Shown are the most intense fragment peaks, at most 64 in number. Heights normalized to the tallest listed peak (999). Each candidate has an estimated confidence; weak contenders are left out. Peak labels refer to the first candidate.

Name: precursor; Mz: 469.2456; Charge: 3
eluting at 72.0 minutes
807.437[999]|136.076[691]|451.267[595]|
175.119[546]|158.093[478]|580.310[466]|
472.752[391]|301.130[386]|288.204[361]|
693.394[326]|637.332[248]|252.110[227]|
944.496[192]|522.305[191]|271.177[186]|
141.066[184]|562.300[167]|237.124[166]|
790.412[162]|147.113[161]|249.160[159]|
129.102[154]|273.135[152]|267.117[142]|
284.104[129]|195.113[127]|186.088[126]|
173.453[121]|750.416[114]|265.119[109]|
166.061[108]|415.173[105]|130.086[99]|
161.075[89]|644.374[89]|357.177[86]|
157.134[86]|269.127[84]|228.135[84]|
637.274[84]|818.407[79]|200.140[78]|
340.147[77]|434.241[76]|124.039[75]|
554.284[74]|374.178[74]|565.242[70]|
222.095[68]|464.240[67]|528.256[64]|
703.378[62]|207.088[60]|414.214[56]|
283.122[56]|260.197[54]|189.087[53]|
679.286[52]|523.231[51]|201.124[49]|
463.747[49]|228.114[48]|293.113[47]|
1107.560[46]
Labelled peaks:
| m/z | ion |
|---|---|
| 175.119 | y1 |
| 288.204 | y2 |
| 451.267 | y3 |
| 580.310 | y4 |
| 693.394 | y5 |
| 807.437 | y6 |
| 944.496 | y7 |
| 472.752 | y7^2 |
| 1107.560 | y8 |
| 554.284 | y8^2 |
| 186.088 | b2 |
| 434.241 | y3-NH3 |
| 562.300 | y4-H2O |
| 790.412 | y6-NH3 |
| 463.747 | y7-H2O^2 |
| 464.240 | y7-NH3^2 |
| 158.093 | a2 |
| 271.177 | a3 |
| 200.140 | int NI-CO |
| 228.135 | int NI |
| 252.110 | int HN |
| 265.119 | int EY-CO |
| 273.135 | int YH-CO |
| 293.113 | int EY |
| 301.130 | int YH |
| 357.177 | int NIE |
| 414.214 | int LYH |
| 415.173 | int YHN |
| 528.256 | int LYHN |
| 136.076 | immonium Y |
Candidate sequences: {"NALYHNIEYLR": 0.99}
PTMs: none
Elemental formula: C64H96N18O18
Backbone bonds with an ion: 9 of 10
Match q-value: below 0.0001
From protein: Putative alanine racemase (HMPREF0397_1525, D5RE90)
Protein positions: 12-22
Species: Fusobacterium nucleatum
Order not fixed by the main ion series: N1-A2

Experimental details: In terms of species, the sample is from Fusobacterium nucleatum subsp. nucleatum ATCC 23726. Sample conditions: strain: ATCC 23726; material: cells; genome: NZ_CP028109.1. The protease here was trypsin. Measured on Orbitrap Fusion (HCD).